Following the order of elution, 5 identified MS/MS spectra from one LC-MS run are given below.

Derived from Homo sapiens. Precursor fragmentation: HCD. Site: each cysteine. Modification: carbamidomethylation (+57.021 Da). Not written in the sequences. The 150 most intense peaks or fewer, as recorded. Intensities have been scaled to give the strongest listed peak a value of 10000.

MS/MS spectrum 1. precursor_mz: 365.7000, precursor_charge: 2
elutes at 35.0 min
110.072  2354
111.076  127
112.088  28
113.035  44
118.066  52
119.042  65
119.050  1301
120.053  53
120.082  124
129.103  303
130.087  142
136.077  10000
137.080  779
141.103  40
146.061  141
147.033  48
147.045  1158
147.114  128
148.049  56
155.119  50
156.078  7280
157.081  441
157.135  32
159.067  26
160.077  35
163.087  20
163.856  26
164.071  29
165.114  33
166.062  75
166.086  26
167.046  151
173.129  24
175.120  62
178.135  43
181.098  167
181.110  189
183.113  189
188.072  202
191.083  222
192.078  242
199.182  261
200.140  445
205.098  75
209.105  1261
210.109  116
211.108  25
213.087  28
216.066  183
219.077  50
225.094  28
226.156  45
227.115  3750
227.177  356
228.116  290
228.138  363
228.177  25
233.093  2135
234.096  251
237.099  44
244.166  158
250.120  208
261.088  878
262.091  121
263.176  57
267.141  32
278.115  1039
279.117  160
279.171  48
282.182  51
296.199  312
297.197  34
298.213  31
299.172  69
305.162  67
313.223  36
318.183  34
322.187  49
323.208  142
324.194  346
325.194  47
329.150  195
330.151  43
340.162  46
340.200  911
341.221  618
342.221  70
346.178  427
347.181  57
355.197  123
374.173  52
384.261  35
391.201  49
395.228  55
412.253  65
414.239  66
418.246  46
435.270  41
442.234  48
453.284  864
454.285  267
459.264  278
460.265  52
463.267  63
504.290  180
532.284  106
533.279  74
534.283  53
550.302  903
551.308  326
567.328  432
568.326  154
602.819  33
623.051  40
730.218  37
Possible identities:
  YNLLAH: 0.98
Bonds covered: 5 of 5
Order taken from the database: none
Fragment matches:
136.08	imm(Y)
156.08	y1
227.12	y2
110.07	imm(H)
209.11	y2-H2O
278.12	b2
340.20	y3
550.30	y5-NH3
261.09	b2-NH3
453.28	y4
137.08	imm(Y) isotope
341.22	int(NLL)
200.14	int(NL-CO)
157.08	y1 isotope
567.33	y5
228.14	int(NL)
227.18	int(LL)
551.31	y5-NH3 isotope
228.12	y2 isotope
454.29	y4 isotope
199.18	int(LL-CO)
250.12	a2
504.29	b4
279.12	b2 isotope
111.08	imm(H) isotope
262.09	b2-NH3 isotope
210.11	y2-H2O isotope
374.17	b3-NH3
391.20	b3
322.19	y3-H2O
298.21	int(LLA)
228.18	int(LL) isotope

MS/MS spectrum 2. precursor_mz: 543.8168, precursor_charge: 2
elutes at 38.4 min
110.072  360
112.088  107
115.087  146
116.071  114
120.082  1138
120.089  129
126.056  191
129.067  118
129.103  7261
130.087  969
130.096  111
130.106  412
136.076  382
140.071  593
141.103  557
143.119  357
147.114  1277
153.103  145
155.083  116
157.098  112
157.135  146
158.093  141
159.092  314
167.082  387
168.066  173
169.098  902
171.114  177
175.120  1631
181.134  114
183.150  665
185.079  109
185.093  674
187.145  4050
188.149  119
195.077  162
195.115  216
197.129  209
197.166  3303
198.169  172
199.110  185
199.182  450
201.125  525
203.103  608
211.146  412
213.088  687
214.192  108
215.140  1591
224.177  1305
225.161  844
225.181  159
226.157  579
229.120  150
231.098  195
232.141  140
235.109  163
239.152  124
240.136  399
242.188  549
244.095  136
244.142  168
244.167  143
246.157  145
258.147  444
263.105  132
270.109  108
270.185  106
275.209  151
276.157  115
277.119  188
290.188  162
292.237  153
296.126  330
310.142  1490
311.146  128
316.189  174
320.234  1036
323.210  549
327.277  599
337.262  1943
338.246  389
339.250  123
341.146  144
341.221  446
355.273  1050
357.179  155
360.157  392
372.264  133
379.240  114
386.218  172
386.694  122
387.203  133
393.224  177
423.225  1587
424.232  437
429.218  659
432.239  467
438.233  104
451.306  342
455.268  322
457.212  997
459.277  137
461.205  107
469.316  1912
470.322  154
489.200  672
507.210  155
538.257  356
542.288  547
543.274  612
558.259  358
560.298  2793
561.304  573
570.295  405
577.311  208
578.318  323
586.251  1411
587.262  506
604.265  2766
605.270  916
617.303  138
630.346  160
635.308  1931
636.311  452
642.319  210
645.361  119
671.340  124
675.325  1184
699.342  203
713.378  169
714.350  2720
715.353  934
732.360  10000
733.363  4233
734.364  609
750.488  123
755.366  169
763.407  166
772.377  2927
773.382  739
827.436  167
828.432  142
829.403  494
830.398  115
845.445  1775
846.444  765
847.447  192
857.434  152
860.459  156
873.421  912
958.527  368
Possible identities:
  KLLPPDFEK: 0.99
Bonds covered: 8 of 8
Order taken from the database: none
Fragment matches:
732.36	y6
129.10	y1-H2O
733.36	y6 isotope
714.35	y6-H2O
337.26	b3-H2O
635.31	y5
845.45	y7
423.23	y3
310.14	int(PPD)
586.25	int(PPDFE)
224.18	b2-H2O
147.11	y1
120.08	imm(F)
355.27	b3
457.21	int(PPDF)
130.09	y1-NH3
715.35	y6-H2O isotope
225.16	b2-NH3
846.44	y7 isotope
489.20	int(PDFE)
734.36	y6 2nd isotope
327.28	a3
242.19	b2
636.31	y5 isotope
258.15	y2-H2O
424.23	y3 isotope
130.11	y1-H2O isotope
360.16	int(PDF)
338.25	b3-NH3
958.53	y8
538.26	y4
847.45	y7 2nd isotope
827.44	y7-H2O
225.18	b2-H2O isotope
311.15	int(PPD) isotope
339.25	b3-NH3 isotope
276.16	y2
214.19	a2

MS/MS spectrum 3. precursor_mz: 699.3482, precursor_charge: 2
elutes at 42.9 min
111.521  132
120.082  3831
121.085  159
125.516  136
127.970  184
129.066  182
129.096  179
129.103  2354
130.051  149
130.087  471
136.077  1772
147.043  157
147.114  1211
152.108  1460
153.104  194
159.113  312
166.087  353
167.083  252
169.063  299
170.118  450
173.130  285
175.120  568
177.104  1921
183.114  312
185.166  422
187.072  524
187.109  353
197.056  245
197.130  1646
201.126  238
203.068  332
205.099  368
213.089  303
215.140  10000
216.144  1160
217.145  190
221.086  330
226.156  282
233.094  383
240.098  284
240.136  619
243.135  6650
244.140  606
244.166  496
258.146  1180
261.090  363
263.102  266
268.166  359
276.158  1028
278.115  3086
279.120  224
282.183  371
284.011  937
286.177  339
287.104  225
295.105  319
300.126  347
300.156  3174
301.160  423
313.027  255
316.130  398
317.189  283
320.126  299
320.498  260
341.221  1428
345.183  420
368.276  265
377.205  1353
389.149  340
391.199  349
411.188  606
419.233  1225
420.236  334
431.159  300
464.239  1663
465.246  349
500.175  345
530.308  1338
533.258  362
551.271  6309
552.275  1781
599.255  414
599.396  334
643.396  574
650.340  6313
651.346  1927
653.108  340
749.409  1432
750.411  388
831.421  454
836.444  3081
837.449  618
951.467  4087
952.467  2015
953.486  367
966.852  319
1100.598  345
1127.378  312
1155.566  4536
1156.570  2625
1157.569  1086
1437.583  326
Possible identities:
  LEGFDSVVSSTEK: 0.99
Bonds covered: 11 of 12
Order taken from the database: L1-E2
Fragment matches:
215.14	a2
243.14	b2
650.34	y6
551.27	y5
1155.57	y11
951.47	y9
120.08	imm(F)
300.16	b3
836.44	y8
1156.57	y11 isotope
129.10	y1-H2O
952.47	y9 isotope
651.35	y6 isotope
177.10	int(GF-CO)
552.28	y5 isotope
464.24	y4
749.41	y7
377.21	y3
147.11	y1
258.15	y2-H2O
216.14	a2 isotope
1157.57	y11 2nd isotope
276.16	y2
837.45	y8 isotope
244.14	b2 isotope
187.07	int(EG)
130.09	y1-NH3
301.16	b3 isotope
750.41	y7 isotope
205.10	int(GF)
533.26	y5-H2O
268.17	int(SVV-H2O)
187.11	int(SV)
465.25	y4 isotope
286.18	int(SVV)
203.07	int(DS)
159.11	int(SV-CO)
169.06	int(EG-H2O)
320.13	int(GFD)
263.10	int(FD)
217.15	a2 2nd isotope
121.09	imm(F) isotope

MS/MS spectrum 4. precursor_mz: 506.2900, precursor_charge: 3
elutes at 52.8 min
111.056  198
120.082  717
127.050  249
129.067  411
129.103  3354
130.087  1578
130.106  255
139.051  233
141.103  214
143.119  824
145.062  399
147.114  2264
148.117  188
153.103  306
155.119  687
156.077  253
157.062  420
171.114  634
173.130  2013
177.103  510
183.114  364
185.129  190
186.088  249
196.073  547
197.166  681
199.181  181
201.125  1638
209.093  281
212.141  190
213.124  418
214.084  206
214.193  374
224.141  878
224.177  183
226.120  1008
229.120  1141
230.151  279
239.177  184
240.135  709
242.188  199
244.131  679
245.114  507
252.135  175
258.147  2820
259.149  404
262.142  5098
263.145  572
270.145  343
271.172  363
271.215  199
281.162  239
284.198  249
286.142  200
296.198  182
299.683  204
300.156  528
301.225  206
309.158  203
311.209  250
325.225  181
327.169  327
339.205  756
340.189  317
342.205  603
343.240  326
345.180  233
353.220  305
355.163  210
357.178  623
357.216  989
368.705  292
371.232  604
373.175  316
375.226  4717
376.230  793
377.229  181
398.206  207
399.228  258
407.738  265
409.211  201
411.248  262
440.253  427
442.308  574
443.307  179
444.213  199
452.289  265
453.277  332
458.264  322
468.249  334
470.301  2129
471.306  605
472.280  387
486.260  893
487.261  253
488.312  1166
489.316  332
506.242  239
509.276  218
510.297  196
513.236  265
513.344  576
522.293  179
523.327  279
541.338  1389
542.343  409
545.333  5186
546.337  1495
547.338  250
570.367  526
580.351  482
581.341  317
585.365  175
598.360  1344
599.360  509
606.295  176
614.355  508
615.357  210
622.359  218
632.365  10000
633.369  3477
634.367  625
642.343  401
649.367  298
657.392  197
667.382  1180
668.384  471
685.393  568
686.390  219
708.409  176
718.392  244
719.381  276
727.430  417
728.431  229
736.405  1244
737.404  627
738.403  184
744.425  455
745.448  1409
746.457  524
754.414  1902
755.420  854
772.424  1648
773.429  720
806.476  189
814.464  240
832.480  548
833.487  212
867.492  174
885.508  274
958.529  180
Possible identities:
  KIDLAGSSLSGILDK: 0.90
Bonds covered: 13 of 14
Order taken from the database: K1-I2
Fragment matches:
632.37	y6
545.33	y5
262.14	y2
375.23	y3
633.37	y6 isotope
129.10	y1-H2O
258.15	int(LSG)
147.11	y1
470.30	b4
173.13	int(SL-CO)
754.41	b8-H2O
772.42	b8
201.13	int(SL)
130.09	y1-NH3
546.34	y5 isotope
745.45	y7
541.34	b5
598.36	b6
667.38	b7-H2O
488.31	y4
229.12	int(ID)
357.22	b3
755.42	b8-H2O isotope
143.12	int(GI-CO)
376.23	y3 isotope
339.21	b3-H2O
773.43	b8 isotope
240.14	int(LSG-H2O)
244.13	y2-H2O
171.11	int(GI)
634.37	y6 2nd isotope
357.18	int(DLAG)
471.31	b4 isotope
371.23	int(LSGI)
342.21	int(IDL)
513.34	a5
442.31	a4
263.15	y2 isotope
685.39	b7
832.48	y8
300.16	int(DLA)
570.37	a6
746.46	y7 isotope
599.36	b6 isotope
614.36	y6-H2O
245.11	y2-NH3
580.35	b6-H2O
668.38	b7-H2O isotope
744.43	a8
129.07	int(AG)
542.34	b5 isotope
259.15	int(LSG) isotope
145.06	int(GS)
214.19	a2
183.11	int(SL-H2O)
271.17	b5++
453.28	b4-NH3
489.32	y4 isotope
340.19	b3-NH3
523.33	b5-H2O
885.51	b9
407.74	y8-H2O++
452.29	b4-H2O
399.23	int(GILD)
130.11	y1-H2O isotope
547.34	y5 2nd isotope
284.20	int(GIL)
127.05	int(GS-H2O)
814.46	y8-H2O
345.18	int(GSSL)
833.49	y8 isotope
615.36	y6-H2O isotope
299.68	b6++
242.19	b2
657.39	a7
185.13	int(LA)
148.12	y1 isotope
224.18	b2-H2O
958.53	y10-H2O
443.31	a4 isotope
867.49	b9-H2O

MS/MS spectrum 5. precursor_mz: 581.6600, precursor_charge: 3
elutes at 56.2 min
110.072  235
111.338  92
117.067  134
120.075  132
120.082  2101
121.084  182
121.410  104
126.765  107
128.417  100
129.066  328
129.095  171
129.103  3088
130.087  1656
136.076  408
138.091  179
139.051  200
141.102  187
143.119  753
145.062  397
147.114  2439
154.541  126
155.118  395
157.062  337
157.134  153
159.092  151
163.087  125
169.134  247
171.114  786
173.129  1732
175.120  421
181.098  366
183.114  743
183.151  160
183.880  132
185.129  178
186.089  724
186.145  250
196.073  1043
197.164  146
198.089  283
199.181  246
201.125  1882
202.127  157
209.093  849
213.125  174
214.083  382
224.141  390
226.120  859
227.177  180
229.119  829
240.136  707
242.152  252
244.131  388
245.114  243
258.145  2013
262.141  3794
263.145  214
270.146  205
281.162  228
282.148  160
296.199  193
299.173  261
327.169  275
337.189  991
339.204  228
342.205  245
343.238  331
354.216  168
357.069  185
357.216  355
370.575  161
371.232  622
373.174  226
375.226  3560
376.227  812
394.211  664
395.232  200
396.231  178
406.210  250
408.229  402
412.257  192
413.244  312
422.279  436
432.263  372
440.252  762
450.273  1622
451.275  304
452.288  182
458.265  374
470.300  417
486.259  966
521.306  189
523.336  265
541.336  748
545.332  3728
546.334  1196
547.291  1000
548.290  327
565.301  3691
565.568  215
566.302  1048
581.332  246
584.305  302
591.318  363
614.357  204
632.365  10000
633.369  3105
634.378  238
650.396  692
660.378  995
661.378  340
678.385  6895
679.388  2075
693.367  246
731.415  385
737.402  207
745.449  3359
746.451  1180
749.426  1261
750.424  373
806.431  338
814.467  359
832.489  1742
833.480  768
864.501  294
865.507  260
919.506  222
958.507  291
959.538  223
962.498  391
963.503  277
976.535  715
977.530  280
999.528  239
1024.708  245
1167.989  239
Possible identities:
  [Acetyl]-SPKIDLAGSSLSGILDK: 0.99
Bonds covered: 9 of 16
Order taken from the database: S1-A7, G13-I14
Fragment matches:
632.37	y6
678.39	b6-H2O
262.14	y2
545.33	y5
565.30	b5-H2O
375.23	y3
745.45	y7
633.37	y6 isotope
129.10	y1-H2O
147.11	y1
679.39	b6-H2O isotope
258.15	int(LSG)
201.13	int(SL)
832.49	y8
173.13	int(SL-CO)
130.09	y1-NH3
450.27	b4-H2O
749.43	b7-H2O
546.33	y5 isotope
746.45	y7 isotope
566.30	b5-H2O isotope
337.19	b3-H2O
209.09	b2-H2O
229.12	int(ID)
376.23	y3 isotope
171.11	int(GI)
143.12	int(GI-CO)
183.11	int(SL-H2O)
976.54	y10
240.14	int(LSG-H2O)
371.23	int(LSGI)
470.30	y4-H2O
408.23	y8-NH3++
145.06	int(GS)
244.13	y2-H2O
750.42	b7-H2O isotope
814.47	y8-H2O
357.22	y3-H2O
129.07	int(AG)
413.24	int(IDLA)
451.28	b4-H2O isotope
242.15	int(LAG)
199.18	int(IL-CO)
342.21	int(IDL)
245.11	y2-NH3
634.38	y6 2nd isotope
919.51	y9
263.15	y2 isotope
614.36	y6-H2O
227.18	int(IL)
185.13	int(LA)
202.13	int(SL) isotope
157.13	int(LA-CO)
117.07	int(GS-CO)